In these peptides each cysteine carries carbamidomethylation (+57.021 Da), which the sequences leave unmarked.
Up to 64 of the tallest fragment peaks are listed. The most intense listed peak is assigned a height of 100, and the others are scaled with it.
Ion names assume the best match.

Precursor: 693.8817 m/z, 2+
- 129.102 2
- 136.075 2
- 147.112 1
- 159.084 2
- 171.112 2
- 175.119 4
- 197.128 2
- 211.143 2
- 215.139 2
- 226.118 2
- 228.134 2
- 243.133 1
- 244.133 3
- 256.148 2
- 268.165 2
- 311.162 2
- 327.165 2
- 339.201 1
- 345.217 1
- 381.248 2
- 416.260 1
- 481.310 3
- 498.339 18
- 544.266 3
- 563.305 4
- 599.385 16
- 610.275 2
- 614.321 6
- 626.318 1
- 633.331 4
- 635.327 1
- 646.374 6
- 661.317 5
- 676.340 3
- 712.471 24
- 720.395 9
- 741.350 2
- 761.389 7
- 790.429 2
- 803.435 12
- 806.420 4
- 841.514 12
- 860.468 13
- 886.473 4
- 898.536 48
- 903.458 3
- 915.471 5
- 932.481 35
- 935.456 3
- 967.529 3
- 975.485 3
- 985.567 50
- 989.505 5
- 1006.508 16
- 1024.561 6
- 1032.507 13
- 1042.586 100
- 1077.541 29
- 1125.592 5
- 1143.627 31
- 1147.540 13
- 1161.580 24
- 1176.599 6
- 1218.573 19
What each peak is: 175.119 y1, 498.339 y4, 599.385 y5, 712.471 y6, 841.514 y7, 898.536 y8, 985.567 y9, 1042.586 y10, 1143.627 y11, 481.310 y4-NH3, 226.118 b3-H2O, 327.165 b4-H2O, 197.128 internal LT-H2O, 211.143 internal PL, 215.139 internal LT, 243.133 internal EL
Rank 1: AATTGSGELTPLIR (99%)
Mods: none; Molecular formula: C59H103N17O21; Explained intensity: 51%; Cleavages seen: 9 of 13; Residues whose order the peaks leave open: A1-T3, P11-I13

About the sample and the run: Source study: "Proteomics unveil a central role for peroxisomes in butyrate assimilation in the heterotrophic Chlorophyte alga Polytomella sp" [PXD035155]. Organism(s): Polytomella sp. SAG 198.80. Sample conditions: strain: SAG 198.80; material: cells; medium: HBP medium with butyrate (1 gC/L); time: exponential growth phase. The peptides result from digestion with trypsin. The instrument used was Q Exactive HF.